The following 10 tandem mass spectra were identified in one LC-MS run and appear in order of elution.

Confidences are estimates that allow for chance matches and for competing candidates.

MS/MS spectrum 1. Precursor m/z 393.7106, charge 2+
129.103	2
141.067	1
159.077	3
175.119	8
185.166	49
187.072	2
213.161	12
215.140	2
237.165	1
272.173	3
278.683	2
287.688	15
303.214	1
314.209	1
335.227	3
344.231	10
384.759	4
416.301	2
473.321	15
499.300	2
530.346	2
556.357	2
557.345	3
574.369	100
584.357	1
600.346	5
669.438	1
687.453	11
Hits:
1) GETLNPR - 90%
Precursor neutral mass: 785.407 Da
Marked peaks:
159.077  a2
175.119  y1
187.072  b2
272.173  y2
499.300  y4
600.346  y5

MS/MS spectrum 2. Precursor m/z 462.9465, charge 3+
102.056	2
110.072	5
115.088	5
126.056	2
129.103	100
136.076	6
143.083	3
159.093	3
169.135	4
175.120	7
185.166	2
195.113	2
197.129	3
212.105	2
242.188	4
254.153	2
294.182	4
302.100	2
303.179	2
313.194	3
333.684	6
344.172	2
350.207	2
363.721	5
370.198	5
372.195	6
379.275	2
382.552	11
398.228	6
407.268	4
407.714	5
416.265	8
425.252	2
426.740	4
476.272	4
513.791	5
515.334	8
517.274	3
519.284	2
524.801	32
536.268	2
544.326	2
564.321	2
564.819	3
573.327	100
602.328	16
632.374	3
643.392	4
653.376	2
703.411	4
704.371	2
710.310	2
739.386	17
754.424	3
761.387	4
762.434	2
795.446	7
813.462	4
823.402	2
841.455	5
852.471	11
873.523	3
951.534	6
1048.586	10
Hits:
1) IKPPVLHGEQIR - 99%
Precursor neutral mass: 1385.818 Da
Marked peaks:
102.056  E immonium
110.072  H immonium
169.135  internal PV-CO
175.120  y1
195.113  internal PP
197.129  internal PV
242.188  b2
294.182  internal PPV
370.198  y6++
382.552  y10+++
407.268  internal PPVL
416.265  y3
425.252  y11+++
426.740  y7++
476.272  y8++
524.801  y9++
544.326  internal PPVLH
564.321  y10-H2O++
564.819  y10-NH3++
573.327  y10++
602.328  y5
739.386  y6
852.471  y7
951.534  y8
1048.586  y9

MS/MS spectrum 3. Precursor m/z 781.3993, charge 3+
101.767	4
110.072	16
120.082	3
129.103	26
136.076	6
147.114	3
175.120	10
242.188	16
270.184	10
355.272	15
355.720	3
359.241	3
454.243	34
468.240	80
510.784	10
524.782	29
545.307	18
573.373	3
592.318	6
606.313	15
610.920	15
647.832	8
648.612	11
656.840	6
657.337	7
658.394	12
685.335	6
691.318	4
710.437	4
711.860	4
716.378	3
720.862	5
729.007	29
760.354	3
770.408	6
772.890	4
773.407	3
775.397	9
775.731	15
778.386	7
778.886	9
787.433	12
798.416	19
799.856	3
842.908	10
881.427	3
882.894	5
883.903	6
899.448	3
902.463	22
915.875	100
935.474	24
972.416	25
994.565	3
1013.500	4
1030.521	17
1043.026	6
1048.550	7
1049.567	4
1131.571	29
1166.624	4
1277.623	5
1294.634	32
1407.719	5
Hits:
1) GNLDRELHIYTQDEIGELAR - 99%
Precursor neutral mass: 2341.176 Da
Marked peaks:
110.072  H immonium
136.076  Y immonium
175.120  y1
359.241  y3
468.240  b8++
524.782  b9++
545.307  y5
606.313  b10++
647.832  b11-H2O++
656.840  b11++
657.337  a6
658.394  y6
685.335  b6
711.860  b12-H2O++
720.862  b12++
770.408  y7-NH3
772.890  y13++
775.397  prec-H2O+++
775.731  prec-NH3+++
778.386  b13++
778.886  b13++ 13C
787.433  y7
798.416  b7
842.908  b14++
899.448  b15++
902.463  y8
935.474  b8
1013.500  y9-NH3
1030.521  y9
1048.550  b9
1131.571  y10
1294.634  y11
1407.719  y12

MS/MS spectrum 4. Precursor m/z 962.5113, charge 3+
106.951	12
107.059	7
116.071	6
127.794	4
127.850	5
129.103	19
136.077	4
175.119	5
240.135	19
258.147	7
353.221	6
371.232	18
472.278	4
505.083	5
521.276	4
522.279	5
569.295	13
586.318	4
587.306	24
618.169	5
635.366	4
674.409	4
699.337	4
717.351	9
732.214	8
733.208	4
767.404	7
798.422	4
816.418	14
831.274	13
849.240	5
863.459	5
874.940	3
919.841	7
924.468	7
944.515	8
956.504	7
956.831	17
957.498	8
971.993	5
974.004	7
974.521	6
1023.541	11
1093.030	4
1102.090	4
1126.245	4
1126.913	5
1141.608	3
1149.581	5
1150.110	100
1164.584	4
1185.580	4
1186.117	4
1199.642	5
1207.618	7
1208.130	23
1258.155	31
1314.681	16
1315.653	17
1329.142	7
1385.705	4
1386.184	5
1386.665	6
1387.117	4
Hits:
1) EKITDPGVVVVSESGINSREDMLALAR - 90%
Precursor neutral mass: 2884.512 Da
Marked peaks:
175.119  y1
240.135  b2-H2O
258.147  b2
353.221  b3-H2O
371.232  b3
472.278  b4
569.295  b5-H2O
587.306  b5
674.409  y6
874.940  y16++
924.468  y17++
956.504  prec-H2O+++
956.831  prec-NH3+++
974.004  y18++
1023.541  y19++
1141.608  y22-NH3++
1150.110  y22++
1207.618  y23++
1258.155  y24++
1314.681  y25++

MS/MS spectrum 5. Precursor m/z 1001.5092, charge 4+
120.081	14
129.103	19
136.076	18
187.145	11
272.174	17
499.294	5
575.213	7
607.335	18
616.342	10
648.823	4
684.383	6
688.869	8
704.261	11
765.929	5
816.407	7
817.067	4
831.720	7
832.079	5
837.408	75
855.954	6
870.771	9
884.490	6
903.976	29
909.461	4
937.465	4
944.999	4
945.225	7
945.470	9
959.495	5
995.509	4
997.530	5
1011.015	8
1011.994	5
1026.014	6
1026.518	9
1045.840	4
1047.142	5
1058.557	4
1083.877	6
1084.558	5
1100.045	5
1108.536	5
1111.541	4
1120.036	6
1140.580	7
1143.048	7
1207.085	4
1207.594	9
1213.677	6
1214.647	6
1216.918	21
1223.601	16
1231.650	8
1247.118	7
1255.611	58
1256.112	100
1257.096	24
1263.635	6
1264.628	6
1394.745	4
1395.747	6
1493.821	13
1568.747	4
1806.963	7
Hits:
1) TIGQKLQDLFSYVPGASM(+15.99)DEPPPLTTYKEHELEPR - 90%
Precursor neutral mass: 4002.008 Da
Marked peaks:
120.081  F immonium
136.076  Y immonium
187.145  a2
272.174  y2
499.294  b9++
607.335  b11-H2O++
616.342  b11++
688.869  b12-H2O++
837.408  y22+++
884.490  b8
903.976  y15++
909.461  y7
959.495  y16-H2O++
1026.014  y17++
1026.518  y17++ 13C
1143.048  y19++
1207.085  y21++
1207.594  y21++ 13C
1213.677  b11-H2O
1214.647  b11-NH3
1223.601  y22-CH4SO++
1255.611  y22++
1256.112  y22++ 13C
1263.635  y33+++
1394.745  b12
1395.747  b12 13C
1493.821  b13
1806.963  y15

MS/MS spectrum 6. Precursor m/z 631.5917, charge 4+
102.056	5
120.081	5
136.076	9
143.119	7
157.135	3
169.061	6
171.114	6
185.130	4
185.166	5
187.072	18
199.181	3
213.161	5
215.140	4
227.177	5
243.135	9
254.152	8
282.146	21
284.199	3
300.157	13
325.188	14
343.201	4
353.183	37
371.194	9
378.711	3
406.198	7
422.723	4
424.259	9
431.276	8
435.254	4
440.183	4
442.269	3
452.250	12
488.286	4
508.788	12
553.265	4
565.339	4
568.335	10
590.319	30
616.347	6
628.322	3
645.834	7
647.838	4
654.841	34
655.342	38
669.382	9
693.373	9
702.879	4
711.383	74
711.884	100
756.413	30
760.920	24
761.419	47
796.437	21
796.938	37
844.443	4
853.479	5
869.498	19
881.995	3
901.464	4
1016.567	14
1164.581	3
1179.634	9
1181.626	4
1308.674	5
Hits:
1) LLVYEFPKQELVYGPMQIEAR - 90%
Precursor neutral mass: 2522.338 Da
Marked peaks:
102.056  E immonium
120.081  F immonium
136.076  Y immonium
199.181  a2
227.177  b2
422.723  y7++
488.286  y4
616.347  y5
844.443  y7
901.464  y8
Further peaks fit a co-eluting peptide: EGLAVLEYFISTHGARK/3 at m/z 631.01, with b2 187.072, b3 300.157, b4 371.194, y4 431.276, y5 568.335, y6 669.382, y7 756.413, y8 869.498, y9 1016.567, y10 1179.634, y11 1308.674

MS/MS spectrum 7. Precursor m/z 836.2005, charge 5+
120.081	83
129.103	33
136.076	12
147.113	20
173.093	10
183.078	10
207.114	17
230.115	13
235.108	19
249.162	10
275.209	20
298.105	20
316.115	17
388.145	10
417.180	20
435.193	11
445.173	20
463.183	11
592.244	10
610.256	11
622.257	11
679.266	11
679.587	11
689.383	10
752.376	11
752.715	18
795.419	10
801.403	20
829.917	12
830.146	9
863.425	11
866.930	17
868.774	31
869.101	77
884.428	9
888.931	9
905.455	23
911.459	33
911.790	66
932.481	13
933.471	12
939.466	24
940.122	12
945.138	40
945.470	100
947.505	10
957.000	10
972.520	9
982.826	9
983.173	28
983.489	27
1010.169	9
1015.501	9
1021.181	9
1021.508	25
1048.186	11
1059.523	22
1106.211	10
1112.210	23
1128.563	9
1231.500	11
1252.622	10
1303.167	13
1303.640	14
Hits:
1) EADFFSFGTNDLTQTTFGFSRDDAEGKFLHEYVEKK - 90%
Precursor neutral mass: 4175.966 Da
Marked peaks:
120.081  F immonium
129.103  y1-H2O
136.076  Y immonium
147.113  y1
173.093  a2
183.078  b2-H2O
275.209  y2
298.105  b3-H2O
316.115  b3
388.145  internal GTND
445.173  b4-H2O
463.183  b4
592.244  b5-H2O
610.256  b5
679.266  b6-H2O
689.383  y11++
752.376  y19+++
752.715  y19+++ 13C
795.419  y6
801.403  y20+++
868.774  y22+++
869.101  y22+++ 13C
911.459  y23+++
911.790  y23+++ 13C
932.481  y7
945.138  y24+++
945.470  y24+++ 13C
982.826  y25+++
1021.181  y26+++
1021.508  y26+++ 13C
1231.500  b11

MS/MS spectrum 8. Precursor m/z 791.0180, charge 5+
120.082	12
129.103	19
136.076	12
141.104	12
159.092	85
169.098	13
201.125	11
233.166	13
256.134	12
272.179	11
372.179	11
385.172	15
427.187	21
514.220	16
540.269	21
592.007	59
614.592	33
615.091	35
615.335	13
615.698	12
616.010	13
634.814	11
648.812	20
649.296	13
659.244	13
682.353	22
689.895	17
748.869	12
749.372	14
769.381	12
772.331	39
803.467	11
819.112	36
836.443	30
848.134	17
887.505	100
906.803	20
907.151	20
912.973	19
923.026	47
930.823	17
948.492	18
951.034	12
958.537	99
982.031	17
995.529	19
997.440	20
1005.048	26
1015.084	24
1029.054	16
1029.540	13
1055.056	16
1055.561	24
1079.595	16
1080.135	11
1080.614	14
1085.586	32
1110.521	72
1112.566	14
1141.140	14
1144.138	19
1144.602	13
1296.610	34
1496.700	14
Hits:
1) DYDAGHIPGAIWISPAEEIAAPANLAALKEALEAHVAR - 90%
Precursor neutral mass: 3950.054 Da
Marked peaks:
136.076  Y immonium
141.104  internal PA-CO
159.092  W immonium
169.098  internal PA
201.125  internal IS
372.179  internal EEI
385.172  internal SPAE
540.269  internal PAEEI
592.007  y17+++
648.812  b12++
659.244  b6
682.353  y6
689.895  y13++
748.869  b14++
749.372  b14++ 13C
772.331  b7
803.467  y15++
819.112  y24+++
848.134  y25+++
887.505  y17++
923.026  y18++
958.537  y19++
995.529  y9
997.440  b10
1015.084  y20++
1079.595  y21++
1110.521  b11
1144.138  y22++
1296.610  b12
1496.700  b14

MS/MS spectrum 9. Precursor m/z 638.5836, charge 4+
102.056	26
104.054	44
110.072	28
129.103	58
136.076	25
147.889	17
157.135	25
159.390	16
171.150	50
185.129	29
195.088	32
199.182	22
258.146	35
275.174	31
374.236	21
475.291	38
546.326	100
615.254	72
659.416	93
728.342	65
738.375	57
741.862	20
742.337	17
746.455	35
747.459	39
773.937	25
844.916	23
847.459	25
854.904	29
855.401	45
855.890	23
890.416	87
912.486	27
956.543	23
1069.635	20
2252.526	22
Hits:
1) GHYQEIMEQLDHLNALLASIQK - 90%
Precursor neutral mass: 2550.305 Da
Marked peaks:
102.056  E immonium
104.054  M immonium
110.072  H immonium
129.103  y1-H2O
136.076  Y immonium
157.135  internal AL-CO
185.129  internal AL
195.088  b2
258.146  y2-NH3
275.174  y2
475.291  y4
546.326  y5
615.254  b5
659.416  y6
728.342  b6
773.937  y14-NH3++
854.904  b14++
855.401  b14++ 13C
890.416  b15++
912.486  y16++

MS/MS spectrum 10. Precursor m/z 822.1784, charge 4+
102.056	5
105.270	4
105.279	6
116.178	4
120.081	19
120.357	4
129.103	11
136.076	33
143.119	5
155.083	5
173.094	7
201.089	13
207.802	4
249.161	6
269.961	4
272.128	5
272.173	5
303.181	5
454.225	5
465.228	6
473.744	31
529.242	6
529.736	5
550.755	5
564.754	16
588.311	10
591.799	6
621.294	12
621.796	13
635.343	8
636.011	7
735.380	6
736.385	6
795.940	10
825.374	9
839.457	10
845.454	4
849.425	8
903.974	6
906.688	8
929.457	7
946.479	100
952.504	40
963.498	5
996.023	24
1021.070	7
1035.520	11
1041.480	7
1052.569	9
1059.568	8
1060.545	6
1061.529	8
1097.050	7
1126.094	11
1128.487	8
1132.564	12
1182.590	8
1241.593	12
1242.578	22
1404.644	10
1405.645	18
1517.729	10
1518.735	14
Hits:
1) SEHGVISDPIFLSPESPISEALLLMERYR - 90%
Precursor neutral mass: 3284.684 Da
Marked peaks:
102.056  E immonium
120.081  F immonium
136.076  Y immonium
591.799  b11++
635.343  y16+++
795.940  y13++
825.374  b8
839.457  y14++
903.974  y15++
952.504  y16++
963.498  y7-NH3
996.023  y17++
1035.520  b10
1052.569  y18++
1061.529  b20++
1097.050  b21++
1126.094  y19++
1182.590  b11

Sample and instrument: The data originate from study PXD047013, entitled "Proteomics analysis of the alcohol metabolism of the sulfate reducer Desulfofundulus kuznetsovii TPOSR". Sample: Desulfofundulus sp. TPOSR. Experimental condition: strain: TPOSR (DSM 110707); genome: GCF_011393055.1; material: cells; treatment: lactate (20 mM) as electron donor; time: mid-exponential phase. Peptides were generated by digestion with trypsin. The instrument was Orbitrap Exploris 480, and the fragmentation method was HCD.